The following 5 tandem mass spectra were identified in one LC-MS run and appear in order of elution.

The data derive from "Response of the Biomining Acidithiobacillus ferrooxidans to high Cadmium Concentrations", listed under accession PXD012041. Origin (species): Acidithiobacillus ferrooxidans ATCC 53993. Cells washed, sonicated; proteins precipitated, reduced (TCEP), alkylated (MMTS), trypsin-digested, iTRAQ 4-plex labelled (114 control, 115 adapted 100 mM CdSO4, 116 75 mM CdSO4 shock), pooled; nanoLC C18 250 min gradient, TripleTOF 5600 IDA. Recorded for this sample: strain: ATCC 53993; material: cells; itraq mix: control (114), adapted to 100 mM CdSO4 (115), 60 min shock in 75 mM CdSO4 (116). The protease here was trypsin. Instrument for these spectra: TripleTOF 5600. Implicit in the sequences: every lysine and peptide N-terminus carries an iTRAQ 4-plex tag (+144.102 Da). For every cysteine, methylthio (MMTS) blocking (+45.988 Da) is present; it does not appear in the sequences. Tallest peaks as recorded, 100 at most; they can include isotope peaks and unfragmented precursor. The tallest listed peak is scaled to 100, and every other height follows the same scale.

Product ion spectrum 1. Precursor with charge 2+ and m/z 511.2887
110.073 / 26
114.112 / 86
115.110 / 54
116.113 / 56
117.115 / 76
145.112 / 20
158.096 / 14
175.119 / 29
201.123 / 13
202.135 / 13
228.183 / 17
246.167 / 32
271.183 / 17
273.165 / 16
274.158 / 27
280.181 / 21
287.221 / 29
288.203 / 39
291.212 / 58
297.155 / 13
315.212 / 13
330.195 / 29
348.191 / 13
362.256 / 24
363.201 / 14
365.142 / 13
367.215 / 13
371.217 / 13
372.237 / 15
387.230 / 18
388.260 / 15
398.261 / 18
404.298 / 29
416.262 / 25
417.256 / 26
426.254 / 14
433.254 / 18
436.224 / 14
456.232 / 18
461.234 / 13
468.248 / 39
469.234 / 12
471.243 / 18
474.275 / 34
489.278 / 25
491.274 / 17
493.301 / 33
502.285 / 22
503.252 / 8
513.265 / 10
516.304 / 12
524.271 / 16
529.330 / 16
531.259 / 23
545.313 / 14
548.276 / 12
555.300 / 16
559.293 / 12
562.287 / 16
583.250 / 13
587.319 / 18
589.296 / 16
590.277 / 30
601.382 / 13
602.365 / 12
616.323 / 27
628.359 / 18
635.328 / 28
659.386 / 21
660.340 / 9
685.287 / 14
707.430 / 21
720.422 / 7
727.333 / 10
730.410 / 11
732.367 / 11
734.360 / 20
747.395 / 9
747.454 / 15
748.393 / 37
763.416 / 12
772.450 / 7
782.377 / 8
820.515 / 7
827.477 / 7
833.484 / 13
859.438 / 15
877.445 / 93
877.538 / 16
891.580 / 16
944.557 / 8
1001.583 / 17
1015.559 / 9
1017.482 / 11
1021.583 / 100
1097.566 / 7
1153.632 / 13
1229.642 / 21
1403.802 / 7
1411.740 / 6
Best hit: EISMELR
Estimated confidence: very likely, 90%
Annotation:
114.112: tag reporter
117.115: tag reporter
116.113: tag reporter
115.110: tag reporter
288.203: y2
748.393: y6
474.275: b3
175.119: y1
635.328: y5
531.259: y4-NH3
734.360: b5
387.230: b2
548.276: y4

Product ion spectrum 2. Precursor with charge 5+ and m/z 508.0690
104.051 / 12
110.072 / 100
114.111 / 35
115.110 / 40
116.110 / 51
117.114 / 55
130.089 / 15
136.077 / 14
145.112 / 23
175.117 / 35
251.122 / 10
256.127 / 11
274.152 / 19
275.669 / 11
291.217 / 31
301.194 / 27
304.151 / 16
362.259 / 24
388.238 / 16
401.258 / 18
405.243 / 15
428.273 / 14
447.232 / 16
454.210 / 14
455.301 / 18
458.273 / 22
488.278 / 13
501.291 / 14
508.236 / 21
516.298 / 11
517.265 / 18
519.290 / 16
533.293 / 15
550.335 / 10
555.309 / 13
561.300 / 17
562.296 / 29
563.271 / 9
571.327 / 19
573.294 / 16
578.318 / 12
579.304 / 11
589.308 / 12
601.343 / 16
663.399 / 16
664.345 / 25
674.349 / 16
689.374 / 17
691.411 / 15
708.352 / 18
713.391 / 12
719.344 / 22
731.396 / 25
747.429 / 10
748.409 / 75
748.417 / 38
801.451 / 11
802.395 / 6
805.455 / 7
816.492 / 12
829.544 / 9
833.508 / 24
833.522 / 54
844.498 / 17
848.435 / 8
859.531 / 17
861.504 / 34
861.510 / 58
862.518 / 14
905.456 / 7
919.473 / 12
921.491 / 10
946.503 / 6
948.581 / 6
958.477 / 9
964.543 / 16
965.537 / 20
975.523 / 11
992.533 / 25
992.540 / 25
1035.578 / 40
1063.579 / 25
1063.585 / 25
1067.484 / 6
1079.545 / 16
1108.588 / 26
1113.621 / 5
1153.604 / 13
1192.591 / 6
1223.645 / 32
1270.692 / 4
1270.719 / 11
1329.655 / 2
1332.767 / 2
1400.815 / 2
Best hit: YRNIGIMAHIDAGKTTTTER
Estimated confidence: near certain, 99%
Annotation:
110.072: imm H
117.114: tag reporter
116.110: tag reporter
115.110: tag reporter
748.417: b5
175.117: y1
114.111: tag reporter
861.504: b6
1223.645: y10
1108.588: y9
1063.585: b8
731.396: b5-NH3
992.540: b7
833.508: a6
965.537: b15++
708.352: y6
561.300: b3-NH3
304.151: y5++
519.290: y8++
691.411: b4
136.077: imm Y
104.051: imm M
578.318: b3
975.523: b7-NH3

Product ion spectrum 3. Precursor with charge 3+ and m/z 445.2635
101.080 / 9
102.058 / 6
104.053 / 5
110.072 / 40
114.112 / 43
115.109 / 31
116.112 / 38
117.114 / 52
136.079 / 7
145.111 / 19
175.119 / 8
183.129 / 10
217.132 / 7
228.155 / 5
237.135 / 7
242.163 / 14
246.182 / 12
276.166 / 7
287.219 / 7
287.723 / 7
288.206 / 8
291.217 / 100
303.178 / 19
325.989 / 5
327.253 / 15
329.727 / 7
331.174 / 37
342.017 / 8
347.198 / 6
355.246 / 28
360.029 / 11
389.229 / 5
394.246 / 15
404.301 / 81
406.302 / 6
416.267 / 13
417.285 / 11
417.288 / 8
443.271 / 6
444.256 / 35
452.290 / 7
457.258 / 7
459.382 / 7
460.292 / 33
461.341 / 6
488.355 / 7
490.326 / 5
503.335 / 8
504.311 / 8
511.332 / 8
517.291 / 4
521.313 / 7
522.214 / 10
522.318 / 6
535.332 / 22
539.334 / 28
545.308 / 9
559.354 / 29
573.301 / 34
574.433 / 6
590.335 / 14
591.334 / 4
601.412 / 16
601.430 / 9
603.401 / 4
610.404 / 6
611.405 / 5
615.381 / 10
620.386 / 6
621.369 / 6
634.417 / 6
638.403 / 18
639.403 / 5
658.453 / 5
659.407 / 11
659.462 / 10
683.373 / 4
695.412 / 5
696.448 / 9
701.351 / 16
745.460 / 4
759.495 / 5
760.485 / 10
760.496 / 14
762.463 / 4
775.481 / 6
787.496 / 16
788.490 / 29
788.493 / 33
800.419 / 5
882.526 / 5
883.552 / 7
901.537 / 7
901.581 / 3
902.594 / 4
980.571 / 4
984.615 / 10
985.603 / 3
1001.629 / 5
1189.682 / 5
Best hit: PIPSVHVLTAR
Estimated confidence: very likely, 90%
Annotation:
117.114: tag reporter
114.112: tag reporter
110.072: imm H
116.112: tag reporter
460.292: y4
115.109: tag reporter
559.354: y5
355.246: b2
539.334: b4
145.111: whole tag
638.403: b5
327.253: a2
242.163: b1
175.119: y1
521.313: b4-H2O
347.198: y3
620.386: b5-H2O
610.404: a5
882.526: y8
639.403: b5 isotope
Apparently also in the isolation window: KALGELTSGQVLK, charge 4, m/z 444.78; its peaks: y1 291.217, y2 404.301, b3 601.430, b4 658.453, y6 775.481, b5 787.496, b7 1001.629

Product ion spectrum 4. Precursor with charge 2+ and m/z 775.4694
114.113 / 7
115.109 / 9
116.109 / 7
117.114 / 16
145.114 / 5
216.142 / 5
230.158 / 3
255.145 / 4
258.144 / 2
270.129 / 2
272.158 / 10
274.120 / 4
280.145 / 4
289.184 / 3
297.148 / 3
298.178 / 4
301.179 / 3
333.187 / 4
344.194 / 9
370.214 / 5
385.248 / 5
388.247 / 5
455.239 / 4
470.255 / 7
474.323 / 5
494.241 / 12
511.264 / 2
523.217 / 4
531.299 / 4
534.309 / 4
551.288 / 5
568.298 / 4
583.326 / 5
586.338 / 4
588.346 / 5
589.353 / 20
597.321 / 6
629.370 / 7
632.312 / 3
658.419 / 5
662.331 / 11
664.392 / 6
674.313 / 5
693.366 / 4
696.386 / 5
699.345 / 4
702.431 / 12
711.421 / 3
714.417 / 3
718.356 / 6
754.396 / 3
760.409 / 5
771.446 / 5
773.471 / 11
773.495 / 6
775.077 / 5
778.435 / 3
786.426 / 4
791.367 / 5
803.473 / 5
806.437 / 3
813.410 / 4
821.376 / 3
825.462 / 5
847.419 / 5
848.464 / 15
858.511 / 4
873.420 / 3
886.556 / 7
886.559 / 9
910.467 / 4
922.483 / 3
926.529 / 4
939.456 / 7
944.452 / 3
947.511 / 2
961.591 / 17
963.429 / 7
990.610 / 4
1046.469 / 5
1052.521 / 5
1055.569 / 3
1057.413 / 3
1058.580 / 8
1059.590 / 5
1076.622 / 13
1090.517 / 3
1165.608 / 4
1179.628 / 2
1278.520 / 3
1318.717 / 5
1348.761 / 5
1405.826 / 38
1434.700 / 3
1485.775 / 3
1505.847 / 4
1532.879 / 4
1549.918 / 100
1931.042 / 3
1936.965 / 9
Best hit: GKDLAILAFGTR
Estimated confidence: near certain, 99%
Annotation:
1549.918: precursor
589.353: b3
961.591: y9
117.114: tag reporter
1076.622: y10
702.431: b4
773.471: b5
115.109: tag reporter
886.559: b6
1058.580: y10-H2O
114.113: tag reporter
116.109: tag reporter
629.370: b10-NH3++
474.323: b2
551.288: y5
1059.590: y10-H2O isotope
333.187: y3

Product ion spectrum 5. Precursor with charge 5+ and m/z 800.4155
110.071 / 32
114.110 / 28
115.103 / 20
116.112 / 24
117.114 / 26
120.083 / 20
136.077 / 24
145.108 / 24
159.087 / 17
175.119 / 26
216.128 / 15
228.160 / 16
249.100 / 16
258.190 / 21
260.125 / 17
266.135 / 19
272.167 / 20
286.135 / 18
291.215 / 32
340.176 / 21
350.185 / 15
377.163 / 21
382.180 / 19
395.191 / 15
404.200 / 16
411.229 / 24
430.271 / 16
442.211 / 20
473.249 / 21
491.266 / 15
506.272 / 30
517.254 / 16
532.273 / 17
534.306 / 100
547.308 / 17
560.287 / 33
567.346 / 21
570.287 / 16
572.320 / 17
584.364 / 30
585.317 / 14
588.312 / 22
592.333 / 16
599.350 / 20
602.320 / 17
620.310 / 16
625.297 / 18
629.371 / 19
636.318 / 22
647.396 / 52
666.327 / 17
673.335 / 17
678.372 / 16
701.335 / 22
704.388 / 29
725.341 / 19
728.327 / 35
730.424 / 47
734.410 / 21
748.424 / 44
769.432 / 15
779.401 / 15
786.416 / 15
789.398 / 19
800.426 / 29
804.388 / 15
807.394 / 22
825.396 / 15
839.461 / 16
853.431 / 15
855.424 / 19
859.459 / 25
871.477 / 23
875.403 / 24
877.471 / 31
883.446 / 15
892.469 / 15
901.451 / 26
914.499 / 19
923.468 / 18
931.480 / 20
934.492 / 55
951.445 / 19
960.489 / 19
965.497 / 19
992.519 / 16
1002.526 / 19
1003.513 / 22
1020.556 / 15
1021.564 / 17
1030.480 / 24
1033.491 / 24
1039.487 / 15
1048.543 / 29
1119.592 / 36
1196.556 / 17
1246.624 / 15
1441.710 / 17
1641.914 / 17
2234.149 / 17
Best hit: LFELTEGNAIITSDVGQHQMWAAQFYGFDRPRR
Estimated confidence: very likely, 90%
Annotation:
534.306: b3
934.492: b7
647.396: b4
730.424: b5-H2O
748.424: b5
1119.592: b9
110.071: imm H
877.471: b6
584.364: y4
1048.543: b8
114.110: tag reporter
175.119: y1
117.114: tag reporter
859.459: b6-H2O
145.108: whole tag
116.112: tag reporter
1033.491: y16++
136.077: imm Y
567.346: y4-NH3
258.190: b1
120.083: imm F
115.103: tag reporter
629.371: b4-H2O
960.489: y24+++